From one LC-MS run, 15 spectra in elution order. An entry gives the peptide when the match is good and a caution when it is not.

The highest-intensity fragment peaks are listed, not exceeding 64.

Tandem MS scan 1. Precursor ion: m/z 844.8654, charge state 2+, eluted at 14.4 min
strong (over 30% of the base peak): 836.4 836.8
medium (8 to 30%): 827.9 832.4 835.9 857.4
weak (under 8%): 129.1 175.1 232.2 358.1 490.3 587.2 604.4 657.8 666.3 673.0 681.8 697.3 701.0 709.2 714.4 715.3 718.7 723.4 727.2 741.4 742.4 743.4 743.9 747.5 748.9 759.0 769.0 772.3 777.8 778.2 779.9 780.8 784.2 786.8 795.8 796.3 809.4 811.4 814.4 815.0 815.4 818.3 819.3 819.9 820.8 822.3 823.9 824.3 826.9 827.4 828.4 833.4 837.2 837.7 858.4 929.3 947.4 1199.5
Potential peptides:
1. WGNNNRDNNNSNNR: secure, 99%
Precursor error: +0.2 ppm | Intensity explained: 34% | Source protein: Heterogeneous nuclear ribonucleoprotein U-like protein 1 (HNRNPUL1, Q9BUJ2) | Protein positions: 672-685 | Organism: Homo sapiens | Order not shown by the fragments: W1-N3, N4-R6, S11-N13
Explained peaks: 175.1 (y1), 358.1 (b3), 490.3 (y4), 587.2 (y5-NH3), 604.4 (y5), 814.4 (y7-H2O), 832.4 (y7), 833.4 (y7 iso1), 835.9 (prec-H2O(2+)), 836.8 (prec-NH3(2+)), 857.4 (b7), 858.4 (b7 iso1), 929.3 (y8-H2O), 947.4 (y8)

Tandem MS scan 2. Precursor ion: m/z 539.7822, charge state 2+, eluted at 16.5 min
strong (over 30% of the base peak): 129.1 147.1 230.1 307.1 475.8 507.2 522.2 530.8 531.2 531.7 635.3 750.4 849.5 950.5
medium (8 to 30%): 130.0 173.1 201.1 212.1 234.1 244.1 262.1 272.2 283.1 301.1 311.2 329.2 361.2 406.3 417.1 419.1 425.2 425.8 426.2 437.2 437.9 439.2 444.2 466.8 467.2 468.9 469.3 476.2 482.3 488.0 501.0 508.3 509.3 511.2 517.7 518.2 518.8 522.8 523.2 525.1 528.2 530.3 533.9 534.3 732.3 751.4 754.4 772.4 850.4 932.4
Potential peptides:
1. GATVDKTVC(+57.02)K: secure, 99%
Precursor error: +0.9 ppm | Intensity explained: 55% | Source protein: Pre-mRNA-processing-splicing factor 8 (PRPF8, Q6P2Q9) | Protein positions: 764-773 | Organism: Homo sapiens | Order not shown by the fragments: none
Explained peaks: 129.1 (b2), 147.1 (y1), 212.1 (b3-H2O), 230.1 (b3), 301.1 (a4), 307.1 (y2), 311.2 (b4-H2O), 329.2 (b4), 406.3 (y3), 425.2 (y7(2+)), 444.2 (b5), 475.8 (y8(2+)), 507.2 (y4), 511.2 (y9(2+)), 531.2 (prec-H2O(2+)), 635.3 (y5), 732.3 (y6-H2O), 750.4 (y6), 751.4 (y6 iso1), 754.4 (b8-H2O), 772.4 (b8), 849.5 (y7), 850.4 (y7 iso1), 932.4 (b9), 950.5 (y8)

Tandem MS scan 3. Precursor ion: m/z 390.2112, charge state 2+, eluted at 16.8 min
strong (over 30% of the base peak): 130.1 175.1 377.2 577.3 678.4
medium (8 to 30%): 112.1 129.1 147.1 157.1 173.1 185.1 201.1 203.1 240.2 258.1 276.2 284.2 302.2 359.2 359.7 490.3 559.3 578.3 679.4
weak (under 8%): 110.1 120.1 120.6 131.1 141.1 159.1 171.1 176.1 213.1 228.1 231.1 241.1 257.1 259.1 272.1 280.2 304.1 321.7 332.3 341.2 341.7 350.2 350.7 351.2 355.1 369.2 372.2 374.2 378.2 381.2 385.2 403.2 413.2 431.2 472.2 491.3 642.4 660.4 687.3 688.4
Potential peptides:
1. TTSLTEK: secure, 99%
Precursor error: +0.8 ppm | Intensity explained: 69% | Source protein: LINE-1 type transposase domain-containing protein 1 (L1TD1, Q5T7N2) | Protein positions: 494-500 | Organism: Homo sapiens | Order not shown by the fragments: none
Explained peaks: 129.1 (y1-H2O), 130.1 (y1-NH3), 147.1 (y1), 175.1 (a2), 185.1 (b2-H2O), 203.1 (b2), 258.1 (y2-H2O), 272.1 (b3-H2O), 276.2 (y2), 359.2 (y3-H2O), 377.2 (y3), 378.2 (y3 iso1), 385.2 (b4-H2O), 403.2 (b4), 472.2 (y4-H2O), 490.3 (y4), 491.3 (y4 iso1), 559.3 (y5-H2O), 577.3 (y5), 578.3 (y5 iso1), 660.4 (y6-H2O), 678.4 (y6), 679.4 (y6 iso1)

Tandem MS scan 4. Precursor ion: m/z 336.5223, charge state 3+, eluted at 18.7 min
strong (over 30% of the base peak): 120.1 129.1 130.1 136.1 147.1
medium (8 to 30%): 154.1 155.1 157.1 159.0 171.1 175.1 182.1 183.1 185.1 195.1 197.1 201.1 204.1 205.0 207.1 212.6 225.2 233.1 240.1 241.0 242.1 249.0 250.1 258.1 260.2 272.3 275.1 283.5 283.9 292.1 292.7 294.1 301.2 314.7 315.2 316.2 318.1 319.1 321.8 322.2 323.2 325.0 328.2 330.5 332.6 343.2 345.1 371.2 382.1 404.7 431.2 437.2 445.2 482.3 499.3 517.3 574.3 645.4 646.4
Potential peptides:
1. QAYKEQIK: secure, 99%
Precursor error: +0.3 ppm | Intensity explained: 26% | Source protein: DBIRD complex subunit ZNF326 (ZNF326, Q5BKZ1) | Protein positions: 435-442 | Organism: Homo sapiens | Order not shown by the fragments: Q1-A2, E5-Q6
Explained peaks: 129.1 (y1-H2O), 136.1 (Imm-Y), 147.1 (y1), 260.2 (y2), 404.7 (y6(2+)), 431.2 (b7(2+) or y7-H2O(2+)), 517.3 (y4), 645.4 (y5)

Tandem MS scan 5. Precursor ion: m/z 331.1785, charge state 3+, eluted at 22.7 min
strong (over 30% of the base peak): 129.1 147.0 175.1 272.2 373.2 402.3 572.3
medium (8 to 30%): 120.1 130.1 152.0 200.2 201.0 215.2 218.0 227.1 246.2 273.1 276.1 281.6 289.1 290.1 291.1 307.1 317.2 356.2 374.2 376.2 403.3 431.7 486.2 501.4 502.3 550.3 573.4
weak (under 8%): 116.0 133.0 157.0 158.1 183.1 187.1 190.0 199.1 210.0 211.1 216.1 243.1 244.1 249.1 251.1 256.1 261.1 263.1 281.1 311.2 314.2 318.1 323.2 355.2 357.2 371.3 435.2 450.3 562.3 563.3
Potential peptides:
1. EELNFLAR: favoured, 80%
2. something unlisted: outside chance, 20%
Explained peaks: 120.1 (Imm-F), 175.1 (y1), 246.2 (y2), 317.2 (b5(2+)), 431.7 (y7(2+)), 486.2 (b4)

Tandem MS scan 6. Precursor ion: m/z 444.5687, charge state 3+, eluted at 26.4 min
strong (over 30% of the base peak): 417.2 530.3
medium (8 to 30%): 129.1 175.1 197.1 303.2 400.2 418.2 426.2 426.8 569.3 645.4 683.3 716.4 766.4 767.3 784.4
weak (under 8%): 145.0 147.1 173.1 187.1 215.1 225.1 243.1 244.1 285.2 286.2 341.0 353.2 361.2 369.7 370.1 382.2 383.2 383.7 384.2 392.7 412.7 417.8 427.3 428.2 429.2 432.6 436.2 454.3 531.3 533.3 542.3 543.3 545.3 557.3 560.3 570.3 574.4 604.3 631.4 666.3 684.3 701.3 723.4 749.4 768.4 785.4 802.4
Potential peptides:
1. ELKTDNTLNQR: secure, 99%
Precursor error: +0.1 ppm | Intensity explained: 49% | Source protein: Polypyrimidine tract-binding protein 2 (PTBP2, Q9UKA9) | Protein positions: 135-145 | Organism: Homo sapiens | Order not shown by the fragments: E1-L2, K3-N6
Explained peaks: 175.1 (y1), 215.1 (a2), 243.1 (b2), 303.2 (y2), 353.2 (b3-H2O), 400.2 (y3-NH3), 417.2 (y3), 454.3 (b4-H2O), 530.3 (y4), 531.3 (y4 iso1), 545.3 (y9(2+)), 569.3 (b5-H2O), 570.3 (b5-H2O iso1), 631.4 (y5), 683.3 (b6-H2O), 701.3 (b6), 784.4 (b7-H2O), 802.4 (b7)

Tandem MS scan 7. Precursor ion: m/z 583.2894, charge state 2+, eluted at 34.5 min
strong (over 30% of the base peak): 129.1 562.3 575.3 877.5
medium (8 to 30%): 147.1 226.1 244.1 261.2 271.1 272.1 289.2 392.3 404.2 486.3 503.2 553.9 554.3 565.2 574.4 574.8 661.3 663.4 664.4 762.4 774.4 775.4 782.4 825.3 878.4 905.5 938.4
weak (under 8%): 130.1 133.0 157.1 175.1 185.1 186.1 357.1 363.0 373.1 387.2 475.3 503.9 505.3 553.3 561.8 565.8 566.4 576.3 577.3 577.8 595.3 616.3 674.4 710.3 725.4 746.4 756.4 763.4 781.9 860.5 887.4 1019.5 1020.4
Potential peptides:
1. C(+57.02)KDVSAIMNK: secure, 99%
Precursor error: +1.0 ppm | Intensity explained: 63% | Source protein: LINE-1 type transposase domain-containing protein 1 (L1TD1, Q5T7N2) | Protein positions: 45-54 | Organism: Homo sapiens | Order not shown by the fragments: C1-K2, S5-A6
Explained peaks: 129.1 (y1-H2O), 133.0 (a1), 147.1 (y1), 244.1 (y2-NH3), 261.2 (y2 or a2), 271.1 (b2-H2O), 272.1 (b2-NH3), 289.2 (b2), 387.2 (b3-NH3), 392.3 (y3), 404.2 (b3), 475.3 (a4), 486.3 (b4-NH3), 503.2 (b4), 505.3 (y4), 562.3 (a5), 574.4 (prec-H2O(2+)), 661.3 (b6), 663.4 (y6), 664.4 (y6 iso1), 746.4 (a7), 756.4 (b7-H2O), 762.4 (y7), 763.4 (y7 iso1), 774.4 (b7), 775.4 (b7 iso1), 860.5 (y8-NH3), 877.5 (y8), 878.4 (y8 iso1), 887.4 (b8-H2O), 905.5 (b8), 1019.5 (b9), 1020.4 (b9 iso1)

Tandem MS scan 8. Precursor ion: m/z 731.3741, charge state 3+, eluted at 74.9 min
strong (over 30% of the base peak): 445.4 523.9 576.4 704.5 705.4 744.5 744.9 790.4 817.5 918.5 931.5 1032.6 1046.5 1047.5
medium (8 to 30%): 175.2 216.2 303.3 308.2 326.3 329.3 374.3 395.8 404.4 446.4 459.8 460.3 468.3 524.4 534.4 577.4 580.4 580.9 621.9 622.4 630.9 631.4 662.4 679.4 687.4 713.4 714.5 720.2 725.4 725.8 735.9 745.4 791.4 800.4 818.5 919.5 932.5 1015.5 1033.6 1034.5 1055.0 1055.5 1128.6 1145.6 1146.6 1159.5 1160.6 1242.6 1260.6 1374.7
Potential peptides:
1. NEKGYGPATQVRWLQETSK: probable, 85%
2. something unlisted: outside chance, 15%
Precursor error: -0.8 ppm | Intensity explained: 28% | Source protein: Host cell factor 1 (HCFC1, P51610) | Protein positions: 1987-2005 | Organism: Homo sapiens | Order not shown by the fragments: N1-A8, R12-W13, L14-K19
Explained peaks: 216.2 (y2-H2O or a2), 459.8 (b9(2+)), 523.9 (b10(2+)), 534.4 (y14(3+) or b14(3+)), 631.4 (b6-H2O), 679.4 (y11-H2O(2+)), 687.4 (y6-H2O), 705.4 (y6), 725.4 (prec-H2O(3+)), 744.5 (b13(2+)), 817.5 (b8), 818.5 (b8 iso1), 918.5 (b9), 919.5 (b9 iso1), 1046.5 (b10), 1145.6 (b11)

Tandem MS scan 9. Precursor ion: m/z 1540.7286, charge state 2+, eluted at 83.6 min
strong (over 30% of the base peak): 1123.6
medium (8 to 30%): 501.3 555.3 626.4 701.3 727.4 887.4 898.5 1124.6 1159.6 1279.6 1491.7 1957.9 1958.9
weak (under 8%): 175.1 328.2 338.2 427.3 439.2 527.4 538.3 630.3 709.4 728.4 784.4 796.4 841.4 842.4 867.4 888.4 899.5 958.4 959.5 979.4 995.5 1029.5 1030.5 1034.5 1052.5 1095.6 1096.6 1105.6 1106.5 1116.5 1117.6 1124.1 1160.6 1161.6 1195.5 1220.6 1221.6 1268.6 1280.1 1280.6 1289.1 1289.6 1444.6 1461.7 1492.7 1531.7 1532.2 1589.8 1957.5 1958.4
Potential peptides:
1. KQAQVATGGGPGAPPGSQPDYSAAWAEYYR: secure, 99%
Precursor error: +0.1 ppm | Intensity explained: 78% | Source protein: Far upstream element-binding protein 2 (KHSRP, Q92945) | Protein positions: 654-683 | Organism: Homo sapiens | Order not shown by the fragments: K1-A3, Q4-V5, P15-S17, P19-D20
Explained peaks: 175.1 (y1), 328.2 (b3), 338.2 (y2), 439.2 (b4-NH3), 501.3 (y3), 527.4 (a5), 538.3 (b5-NH3), 555.3 (b5), 626.4 (b6), 630.3 (y4), 701.3 (y5), 709.4 (b7-H2O), 727.4 (b7), 728.4 (b7 iso1), 784.4 (b8), 841.4 (b9), 842.4 (b9 iso1), 887.4 (y6), 888.4 (y6 iso1), 898.5 (b10), 899.5 (b10 iso1), 958.4 (y7), 959.5 (y7 iso1), 979.4 (y17(2+)), 995.5 (b11), 1029.5 (y8), 1030.5 (y8 iso1), 1034.5 (b12-H2O), 1052.5 (b12), 1095.6 (a13), 1105.6 (b13-H2O), 1106.5 (b13-NH3), 1116.5 (y9), 1117.6 (y9 iso1), 1123.6 (b13), 1220.6 (b14), 1221.6 (b14 iso1), 1279.6 (y10), 1461.7 (b17), 1491.7 (y12), 1492.7 (y12 iso1), 1589.8 (b18), 1957.9 (y17)

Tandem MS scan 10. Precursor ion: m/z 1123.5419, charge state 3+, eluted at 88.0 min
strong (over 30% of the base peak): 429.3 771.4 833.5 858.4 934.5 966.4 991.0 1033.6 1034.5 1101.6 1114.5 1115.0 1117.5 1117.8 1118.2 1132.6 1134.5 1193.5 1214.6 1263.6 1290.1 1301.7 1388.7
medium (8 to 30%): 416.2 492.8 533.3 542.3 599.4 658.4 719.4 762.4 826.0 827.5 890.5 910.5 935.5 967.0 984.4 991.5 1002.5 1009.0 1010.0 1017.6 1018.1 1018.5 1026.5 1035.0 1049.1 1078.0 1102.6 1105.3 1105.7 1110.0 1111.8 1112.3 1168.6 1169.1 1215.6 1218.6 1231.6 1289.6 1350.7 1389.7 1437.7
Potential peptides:
1. RGSDELLSGSVLSSPNSNMSSMVVTANGNDSKK: secure, 99%
Precursor error: +1.6 ppm | Intensity explained: 56% | Source protein: Polypyrimidine tract-binding protein 2 (PTBP2, Q9UKA9) | Protein positions: 14-46 | Organism: Homo sapiens | Order not shown by the fragments: R1-D4, E5-L6, G9-S10, P15-M19, N27-K33
Explained peaks: 416.2 (b4), 658.4 (b6), 719.4 (y14(2+) or y21(3+)), 762.4 (y7), 771.4 (b7), 833.5 (y8), 858.4 (b8), 934.5 (y9), 935.5 (y9 iso1), 966.4 (b19(2+)), 984.4 (b10-H2O), 991.0 (y19(2+)), 1002.5 (b10), 1033.6 (y10), 1078.0 (y21(2+)), 1101.6 (b11), 1102.6 (b11 iso1), 1110.0 (b22-H2O(2+)), 1117.8 (prec-H2O(3+)), 1132.6 (y11), 1134.5 (y22(2+)), 1168.6 (b23(2+)), 1214.6 (b12), 1215.6 (b12 iso1), 1218.6 (b24(2+) or y24-H2O(2+)), 1263.6 (y12), 1301.7 (b13), 1350.7 (y13), 1388.7 (b14), 1437.7 (y14)

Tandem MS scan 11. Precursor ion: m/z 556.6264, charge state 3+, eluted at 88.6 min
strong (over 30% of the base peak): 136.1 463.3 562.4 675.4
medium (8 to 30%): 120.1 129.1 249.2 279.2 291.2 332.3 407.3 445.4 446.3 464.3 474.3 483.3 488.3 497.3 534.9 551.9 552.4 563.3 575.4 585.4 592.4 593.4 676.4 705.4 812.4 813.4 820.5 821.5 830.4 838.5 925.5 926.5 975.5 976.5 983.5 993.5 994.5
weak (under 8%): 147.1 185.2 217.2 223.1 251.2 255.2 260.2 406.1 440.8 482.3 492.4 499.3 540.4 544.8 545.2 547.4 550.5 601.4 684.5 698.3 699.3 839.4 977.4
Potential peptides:
1. QKEIPFSYLVGDSGK: secure, 99%
Precursor error: +0.4 ppm | Intensity explained: 61% | Source protein: LINE-1 type transposase domain-containing protein 1 (L1TD1, Q5T7N2) | Protein positions: 506-520 | Organism: Homo sapiens | Order not shown by the fragments: Q1-I4, P5-F6, S13-G14
Explained peaks: 120.1 (Imm-F), 129.1 (y1-H2O or b2(2+)), 136.1 (Imm-Y), 147.1 (y1), 291.2 (y3), 406.1 (y4), 463.3 (y5), 464.3 (y5 iso1), 482.3 (b4-NH3), 488.3 (b8-H2O(2+)), 497.3 (b8(2+)), 499.3 (b4), 562.4 (y6), 563.3 (y6 iso1), 585.4 (y11(2+)), 675.4 (y7), 676.4 (y7 iso1), 812.4 (b7-H2O), 830.4 (b7), 838.5 (y8), 839.4 (y8 iso1), 925.5 (y9), 926.5 (y9 iso1), 975.5 (b8-H2O), 993.5 (b8), 994.5 (b8 iso1)

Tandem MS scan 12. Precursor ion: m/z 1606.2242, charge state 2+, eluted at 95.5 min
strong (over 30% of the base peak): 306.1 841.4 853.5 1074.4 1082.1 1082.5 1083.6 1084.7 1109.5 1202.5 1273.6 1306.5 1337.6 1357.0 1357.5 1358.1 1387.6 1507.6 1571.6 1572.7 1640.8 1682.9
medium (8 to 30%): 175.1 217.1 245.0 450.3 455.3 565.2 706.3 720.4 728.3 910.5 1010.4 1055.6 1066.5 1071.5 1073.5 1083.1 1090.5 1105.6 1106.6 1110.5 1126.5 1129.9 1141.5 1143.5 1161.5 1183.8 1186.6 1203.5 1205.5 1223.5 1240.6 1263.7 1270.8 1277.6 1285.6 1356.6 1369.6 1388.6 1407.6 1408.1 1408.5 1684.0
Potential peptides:
1. FPPLGGGGGIGYEANPGVPPATMSGSMM(+15.99)GSDMR: uncertain, 45%
2. FPPLGGGGGIGYEANPGVPPATMSGSM(+15.99)MGSDMR: uncertain, 40%
The peaks do not settle the modification site.
Source protein: Splicing factor, proline- and glutamine-rich (SFPQ, P23246) | Protein positions: 631-663 | Organism: Homo sapiens
Explained peaks, taking the likeliest candidate: 175.1 (y1), 217.1 (a2), 245.0 (b2), 306.1 (y2), 455.3 (b4), 565.2 (y5), 853.5 (b10), 910.5 (b11), 1055.6 (b12-H2O), 1073.5 (b12), 1074.4 (y10), 1202.5 (b13), 1203.5 (b13 iso1), 1205.5 (y11), 1273.6 (b14), 1306.5 (y12), 1369.6 (b15-H2O), 1387.6 (b15), 1388.6 (b15 iso1), 1571.6 (y15), 1572.7 (y15 iso1), 1640.8 (b18)

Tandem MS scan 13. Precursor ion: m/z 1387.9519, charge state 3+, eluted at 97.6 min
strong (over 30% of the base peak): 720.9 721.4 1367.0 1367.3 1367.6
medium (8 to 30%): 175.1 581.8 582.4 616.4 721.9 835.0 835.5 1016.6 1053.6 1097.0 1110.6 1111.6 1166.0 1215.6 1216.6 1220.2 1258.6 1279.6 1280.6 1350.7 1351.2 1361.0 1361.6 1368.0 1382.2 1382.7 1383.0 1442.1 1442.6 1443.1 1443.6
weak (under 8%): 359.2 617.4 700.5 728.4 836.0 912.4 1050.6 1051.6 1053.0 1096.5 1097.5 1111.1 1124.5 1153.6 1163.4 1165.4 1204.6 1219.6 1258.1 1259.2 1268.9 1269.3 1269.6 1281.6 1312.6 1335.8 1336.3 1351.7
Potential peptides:
1. SAAEM(+15.99)YGSVTEHPSPSPLLSSSFDLDYDFQRDYYDR: probable, 90%
Precursor error: +2.8 ppm | Intensity explained: 29% | Source protein: Heterogeneous nuclear ribonucleoproteins C1/C2 (HNRNPC, P07910) | Protein positions: 100-135 | Organism: Homo sapiens | Order not shown by the fragments: S1-E4, M5-Y6, G7-V9, E11-H12, P13-S16, P17-L19, S21-D24, L25-D26, F29-D32, Y33-D35
Explained peaks: 175.1 (y1), 359.2 (b4), 581.8 (y8(2+)), 616.4 (y4), 617.4 (y4 iso1), 720.9 (y10(2+)), 835.0 (y12(2+)), 912.4 (b9), 1050.6 (y26(3+)), 1053.0 (y16(2+)), 1096.5 (y17(2+)), 1124.5 (b11-H2O), 1165.4 (y30(3+)), 1258.1 (y20(2+)), 1268.9 (y32(3+)), 1279.6 (b12), 1280.6 (b12 iso1), 1361.6 (b26(2+)), 1382.2 (prec-H2O(3+)), 1442.6 (y24(2+)), 1443.1 (b27(2+))

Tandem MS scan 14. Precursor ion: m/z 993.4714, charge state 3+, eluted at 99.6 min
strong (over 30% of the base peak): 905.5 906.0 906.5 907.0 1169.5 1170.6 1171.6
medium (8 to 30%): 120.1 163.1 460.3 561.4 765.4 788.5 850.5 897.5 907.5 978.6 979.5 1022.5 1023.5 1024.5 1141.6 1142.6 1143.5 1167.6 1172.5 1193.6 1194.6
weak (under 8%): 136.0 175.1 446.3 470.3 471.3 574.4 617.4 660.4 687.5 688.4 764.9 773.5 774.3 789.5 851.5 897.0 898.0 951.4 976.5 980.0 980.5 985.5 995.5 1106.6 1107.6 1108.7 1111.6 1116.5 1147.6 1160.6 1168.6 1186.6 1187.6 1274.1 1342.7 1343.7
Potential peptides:
1. GRDGTGMLYAFPPC(+57.02)DFSQQYLQSALR: probable, 90%
Precursor error: +2.4 ppm | Intensity explained: 24% | Source protein: Putative RNA-binding protein 15B (RBM15B, Q8NDT2) | Protein positions: 846-871 | Organism: Homo sapiens | Order not shown by the fragments: G1-L8, P12-F16, S23-L25
Explained peaks: 120.1 (Imm-F), 136.0 (Imm-Y), 175.1 (y1), 446.3 (y4), 470.3 (b5-NH3), 574.4 (y5), 687.5 (y6), 788.5 (b8), 850.5 (y7), 905.5 (y15(2+)), 951.4 (b9), 978.6 (y8), 1022.5 (b10), 1106.6 (y9), 1141.6 (a11), 1169.5 (b11), 1193.6 (y10)

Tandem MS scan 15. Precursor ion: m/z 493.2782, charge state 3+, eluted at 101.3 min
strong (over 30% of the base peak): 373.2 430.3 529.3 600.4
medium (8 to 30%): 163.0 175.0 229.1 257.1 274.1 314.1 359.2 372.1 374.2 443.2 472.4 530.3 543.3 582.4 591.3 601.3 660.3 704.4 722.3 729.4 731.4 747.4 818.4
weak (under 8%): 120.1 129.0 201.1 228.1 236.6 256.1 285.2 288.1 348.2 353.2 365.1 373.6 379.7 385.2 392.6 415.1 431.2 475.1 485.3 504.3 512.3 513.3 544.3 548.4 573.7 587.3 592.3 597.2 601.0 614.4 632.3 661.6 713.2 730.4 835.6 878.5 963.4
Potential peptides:
1. VTLSSLM(+15.99)EELVLK: secure, 98%
Precursor error: +1.2 ppm | Intensity explained: 18% | Source protein: Isoform 6 of Titin (TTN, Q8WZ42-6) | Protein positions: 5485-5497 | Organism: Homo sapiens | Order not shown by the fragments: V1-T2, S4-E9, V11-K13
Explained peaks: 201.1 (b2), 236.6 (y4(2+)), 314.1 (b3), 359.2 (y3), 373.2 (a4), 430.3 (b8-H2O(2+) or y7-H2O(2+)), 472.4 (y4), 601.3 (y5 or b6)

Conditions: The sample was taken from Homo sapiens. Protease used: trypsin. Instrument: Orbitrap Fusion Lumos; fragmentation: HCD. Low-resolution MS/MS; allow 0.5 m/z on fragment masses.